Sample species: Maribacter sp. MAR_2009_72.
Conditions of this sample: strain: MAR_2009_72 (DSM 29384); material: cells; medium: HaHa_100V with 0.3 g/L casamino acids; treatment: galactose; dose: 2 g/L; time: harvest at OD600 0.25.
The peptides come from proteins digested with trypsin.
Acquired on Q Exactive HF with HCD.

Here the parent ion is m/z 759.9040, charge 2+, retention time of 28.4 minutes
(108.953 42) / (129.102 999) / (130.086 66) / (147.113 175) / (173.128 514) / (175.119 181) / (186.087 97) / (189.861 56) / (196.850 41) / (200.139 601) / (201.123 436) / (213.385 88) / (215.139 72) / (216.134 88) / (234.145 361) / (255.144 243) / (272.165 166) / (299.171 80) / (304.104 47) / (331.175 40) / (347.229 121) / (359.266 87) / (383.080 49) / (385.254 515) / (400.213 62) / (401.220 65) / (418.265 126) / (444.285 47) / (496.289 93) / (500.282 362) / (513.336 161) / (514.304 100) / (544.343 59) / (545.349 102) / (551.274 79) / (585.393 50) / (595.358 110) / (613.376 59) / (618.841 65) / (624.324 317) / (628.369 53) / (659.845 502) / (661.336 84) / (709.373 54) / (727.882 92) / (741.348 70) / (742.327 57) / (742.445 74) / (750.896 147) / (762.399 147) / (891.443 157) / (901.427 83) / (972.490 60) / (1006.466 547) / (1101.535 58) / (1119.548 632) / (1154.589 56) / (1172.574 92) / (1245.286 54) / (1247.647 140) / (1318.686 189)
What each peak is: y1+ +K (147.113) | y2+ +S (234.145) | y3+ +L (347.229) | y4+ +A (418.265) | y7+ +TNE (762.399) | y8+ +E (891.443) | y9+ +D (1006.466) | y10+ +L (1119.548) | y11+ +K (1247.647) | y11++ (624.324) | y12+ +A (1318.686) | y12++ (659.845) | y13++ +V (709.373) | b2+ +TV (201.123) | b3+ +A (272.165) | b5+ +KL (513.336) | b6+ +D (628.369) | b9+ +ETN (972.490) | b10+ +E (1101.535) | b10++ (551.274) | b11+ +A (1172.574) | y1-H2O+ (129.102) | y1-NH3+ (130.086) | y2-H2O+ (216.134) | a2+ (173.128) | precursor-H2O++ (750.896) | int AK (200.139)
Suggested sequence: TVAKLDETNEALSK
How sure: firm
Monoisotopic mass: 1517.7937 Da
Precursor mass error: -0.2 ppm
Matched intensity: 67%